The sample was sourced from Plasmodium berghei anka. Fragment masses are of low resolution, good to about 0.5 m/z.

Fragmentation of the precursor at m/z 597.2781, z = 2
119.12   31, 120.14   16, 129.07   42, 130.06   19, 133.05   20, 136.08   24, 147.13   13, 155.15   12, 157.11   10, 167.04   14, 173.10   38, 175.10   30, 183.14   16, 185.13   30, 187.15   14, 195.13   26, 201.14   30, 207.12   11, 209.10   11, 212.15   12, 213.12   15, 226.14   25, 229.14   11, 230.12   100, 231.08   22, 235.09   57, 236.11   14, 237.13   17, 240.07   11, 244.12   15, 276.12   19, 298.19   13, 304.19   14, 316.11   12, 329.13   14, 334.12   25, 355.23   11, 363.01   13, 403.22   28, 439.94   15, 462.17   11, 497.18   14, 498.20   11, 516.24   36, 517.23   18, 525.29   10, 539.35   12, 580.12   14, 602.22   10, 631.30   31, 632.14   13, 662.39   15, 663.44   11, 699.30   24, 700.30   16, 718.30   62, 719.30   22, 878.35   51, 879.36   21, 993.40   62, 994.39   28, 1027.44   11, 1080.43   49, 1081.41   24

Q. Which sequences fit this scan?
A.
1. LSDC[Carbamidomethyl]SDIVER (confidence 99%)

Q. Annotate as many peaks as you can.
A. 175.10 = y1; 304.19 = y2; 403.22 = y3; 516.24 = y4; 631.30 = y5; 718.30 = y6; 878.35 = y7; 993.40 = y8; 497.18 = y8++; 1080.43 = y9; 201.14 = b2; 316.11 = b3; 157.11 = y1-H2O; 183.14 = b2-H2O; 298.19 = b3-H2O; 173.10 = a2; 632.14 = y5 iso1; 719.30 = y6 iso1; 879.36 = y7 iso1; 994.39 = y8 iso1; 1081.41 = y9 iso1

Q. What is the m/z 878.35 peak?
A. m/z 878.35 = y7; the last 7 residues (CSDIVER), charge 1+.